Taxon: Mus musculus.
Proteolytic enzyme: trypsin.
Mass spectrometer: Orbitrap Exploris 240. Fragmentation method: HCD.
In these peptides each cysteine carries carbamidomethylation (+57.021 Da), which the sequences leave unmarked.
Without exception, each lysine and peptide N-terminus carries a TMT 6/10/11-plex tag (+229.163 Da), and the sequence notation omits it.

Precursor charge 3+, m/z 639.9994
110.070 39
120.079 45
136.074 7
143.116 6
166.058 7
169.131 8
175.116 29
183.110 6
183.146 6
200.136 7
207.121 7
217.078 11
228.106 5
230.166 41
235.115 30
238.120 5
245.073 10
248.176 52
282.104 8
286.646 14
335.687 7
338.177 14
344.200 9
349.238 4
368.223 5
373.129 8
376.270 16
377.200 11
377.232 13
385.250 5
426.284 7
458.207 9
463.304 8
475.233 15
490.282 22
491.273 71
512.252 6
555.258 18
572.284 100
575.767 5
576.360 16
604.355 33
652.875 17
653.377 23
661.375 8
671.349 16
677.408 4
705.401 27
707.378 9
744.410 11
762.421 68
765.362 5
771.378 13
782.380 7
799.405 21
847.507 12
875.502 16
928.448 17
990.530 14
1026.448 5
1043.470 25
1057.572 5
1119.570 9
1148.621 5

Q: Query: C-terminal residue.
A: Arginine, written R.

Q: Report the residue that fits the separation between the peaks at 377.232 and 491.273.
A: The spacing comes out at 114.041. That corresponds to asparagine (N), residue mass 114.043.

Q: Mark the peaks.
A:
m/z 572.28: y4
m/z 491.27: b2
m/z 762.42: b5
m/z 120.08: imm(F)
m/z 230.17: whole tag
m/z 110.07: imm(H)
m/z 604.36: b3
m/z 235.12: int PH
m/z 175.12: y1
m/z 705.40: b4
m/z 1043.47: y8
m/z 799.41: y6
m/z 555.26: y4-NH3
m/z 928.45: y7
m/z 576.36: a3
m/z 875.50: b6
m/z 671.35: y5
m/z 475.23: y3
m/z 286.65: y4^2
m/z 990.53: b7
m/z 338.18: y2
m/z 377.23: b1
m/z 771.38: y13^2
m/z 847.51: a6
m/z 744.41: b5-H2O
m/z 217.08: int N[Deamidated]E-CO
m/z 245.07: int N[Deamidated]E
m/z 1119.57: b8
m/z 458.21: y3-NH3
m/z 373.13: int N[Deamidated]EQ
m/z 782.38: y6-NH3
m/z 207.12: int PH-CO
m/z 136.07: imm(Y)
m/z 238.12: y3^2
m/z 1026.45: y8-NH3
m/z 677.41: a4
m/z 349.24: a1

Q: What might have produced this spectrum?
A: FNLTGLN[Deamidated]EQVPHYR, very high, 99%

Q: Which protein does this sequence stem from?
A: Casein kinase II subunit beta (Csnk2b, P67871), residues 34 to 47; number of other genes with the same peptide: 1.